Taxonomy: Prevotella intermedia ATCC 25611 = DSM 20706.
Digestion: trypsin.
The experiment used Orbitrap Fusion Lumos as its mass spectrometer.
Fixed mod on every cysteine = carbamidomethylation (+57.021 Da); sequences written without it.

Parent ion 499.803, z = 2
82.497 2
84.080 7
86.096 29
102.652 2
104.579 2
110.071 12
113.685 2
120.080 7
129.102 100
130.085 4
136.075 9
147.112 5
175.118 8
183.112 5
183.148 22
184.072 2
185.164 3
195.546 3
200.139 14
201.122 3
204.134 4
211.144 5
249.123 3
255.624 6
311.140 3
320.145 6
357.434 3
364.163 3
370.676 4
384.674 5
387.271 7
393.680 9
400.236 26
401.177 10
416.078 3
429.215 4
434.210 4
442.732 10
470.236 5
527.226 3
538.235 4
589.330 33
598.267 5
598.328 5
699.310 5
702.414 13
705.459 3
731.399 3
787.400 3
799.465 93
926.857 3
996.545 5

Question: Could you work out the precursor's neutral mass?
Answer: Neutral mass: 997.591 Da; formula: (m/z − 1.00728) × 2.

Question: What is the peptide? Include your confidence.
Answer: AKPISDLVR (prob. 0.99)

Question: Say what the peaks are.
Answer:
799.465  y7
589.330  y5
86.096  L/I immonium
400.236  y7^2+
183.148  int PI-CO
200.139  b2
702.414  y6
175.118  y1
387.271  y3
84.080  K-NH3 immonium
183.112  b2-NH3
211.144  int PI
201.122  int IS
Probably mixed in: ADLTAYCGK, 2+, precursor 499.73. Ions: y1 147.112, y2 204.134, y3 364.163, y4 527.226, y5 598.267, y6 699.310